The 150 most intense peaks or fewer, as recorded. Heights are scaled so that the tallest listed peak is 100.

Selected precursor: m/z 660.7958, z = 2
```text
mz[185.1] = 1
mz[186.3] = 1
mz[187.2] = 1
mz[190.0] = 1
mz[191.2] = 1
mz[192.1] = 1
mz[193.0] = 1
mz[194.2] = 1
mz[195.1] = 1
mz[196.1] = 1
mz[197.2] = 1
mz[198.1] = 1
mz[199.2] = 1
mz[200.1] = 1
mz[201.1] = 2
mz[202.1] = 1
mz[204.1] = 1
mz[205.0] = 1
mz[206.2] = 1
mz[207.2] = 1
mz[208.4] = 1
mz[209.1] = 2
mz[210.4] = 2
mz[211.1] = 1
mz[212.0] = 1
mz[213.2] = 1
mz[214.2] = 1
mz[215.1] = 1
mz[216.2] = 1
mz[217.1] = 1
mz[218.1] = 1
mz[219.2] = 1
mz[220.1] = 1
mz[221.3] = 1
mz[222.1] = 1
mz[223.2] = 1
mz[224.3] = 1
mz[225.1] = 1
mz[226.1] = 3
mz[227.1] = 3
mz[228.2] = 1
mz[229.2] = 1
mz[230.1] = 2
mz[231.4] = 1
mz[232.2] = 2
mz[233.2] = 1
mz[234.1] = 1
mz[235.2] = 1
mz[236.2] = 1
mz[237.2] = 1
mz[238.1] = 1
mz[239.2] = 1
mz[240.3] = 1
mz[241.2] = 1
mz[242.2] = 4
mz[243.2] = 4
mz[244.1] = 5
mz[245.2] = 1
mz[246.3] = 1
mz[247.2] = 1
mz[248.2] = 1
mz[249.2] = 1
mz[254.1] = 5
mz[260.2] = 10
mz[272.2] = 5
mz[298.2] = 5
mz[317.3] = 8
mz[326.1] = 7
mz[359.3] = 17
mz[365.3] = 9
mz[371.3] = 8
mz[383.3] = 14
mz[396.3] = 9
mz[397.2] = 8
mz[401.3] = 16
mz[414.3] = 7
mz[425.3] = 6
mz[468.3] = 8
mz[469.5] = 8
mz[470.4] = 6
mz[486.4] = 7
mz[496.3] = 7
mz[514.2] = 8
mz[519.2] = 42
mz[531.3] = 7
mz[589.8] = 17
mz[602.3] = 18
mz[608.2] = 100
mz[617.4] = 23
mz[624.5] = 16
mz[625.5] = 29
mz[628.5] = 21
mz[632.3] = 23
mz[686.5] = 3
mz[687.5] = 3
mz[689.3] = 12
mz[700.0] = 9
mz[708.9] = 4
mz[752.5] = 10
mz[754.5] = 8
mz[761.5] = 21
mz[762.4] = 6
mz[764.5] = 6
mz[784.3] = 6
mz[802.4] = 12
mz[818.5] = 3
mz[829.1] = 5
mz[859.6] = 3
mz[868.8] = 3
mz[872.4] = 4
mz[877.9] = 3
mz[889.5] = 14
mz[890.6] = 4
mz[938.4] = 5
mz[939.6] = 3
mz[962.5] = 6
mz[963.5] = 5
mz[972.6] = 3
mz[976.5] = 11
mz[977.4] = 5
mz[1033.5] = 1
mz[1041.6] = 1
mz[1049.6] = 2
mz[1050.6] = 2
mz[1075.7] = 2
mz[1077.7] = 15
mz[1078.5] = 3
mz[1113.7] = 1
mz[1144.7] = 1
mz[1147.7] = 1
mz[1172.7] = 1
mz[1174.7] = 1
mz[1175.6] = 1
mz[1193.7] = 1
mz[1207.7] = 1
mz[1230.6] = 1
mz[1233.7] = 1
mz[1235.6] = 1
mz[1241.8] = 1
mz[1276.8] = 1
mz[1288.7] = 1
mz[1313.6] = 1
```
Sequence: AD(cam)TSQEIC(cam)SPR
Probability: 0.40
Alternatives: (cam)-ADTSQEIC(cam)SPR, 0.30
Too few site-determining ions to place the modification firmly.
Observed mass: 1319.577 Da
Peak annotations, taking the likeliest candidate: 272.2 [y2+]; 359.3 [y3+]; 519.2 [y4+]; 632.3 [y5+]; 761.5 [y6+]; 889.5 [y7+]; 976.5 [y8+]; 1077.7 [y9+]; 625.5 [y10++]; 244.1 [b2+]; 689.3 [b6+]; 802.4 [b7+]; 962.5 [b8+]; 1049.6 [b9+]; 872.4 [y7-NH3+]; 226.1 [b2-H2O+]; 414.3 [b4-H2O+]; 784.3 [b7-H2O+]; 317.3 [a3+]; 762.4 [y6+ iso1]; 890.6 [y7+ iso1]; 977.4 [y8+ iso1]; 1050.6 [b9+ iso1]; 1078.5 [y9+ iso1]

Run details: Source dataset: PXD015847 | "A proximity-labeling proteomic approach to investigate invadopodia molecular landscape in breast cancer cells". Origin (species): Homo sapiens. BioID proximity biotinylation was used to map the in-cell neighbours of the invadopodia protein Tks5 in MDA-MB-231 breast cancer cells seeded on gelatin. Biotinylated proteins captured from cells expressing full-length Tks5-BirA*, PX-domain-deleted Tks5-BirA* (short form, not localized to invadopodia) or BirA* alone were compared by label-free quantification, with biological duplicates each injected three times. Recorded for this sample: strain: MDA-MB-231; material: cells; extract: avidin pulldown of biotinylated proteins. Digestion: trypsin. Tandem mass spectra were obtained on LTQ Orbitrap Velos. Fragment m/z values are accurate only to about 0.5.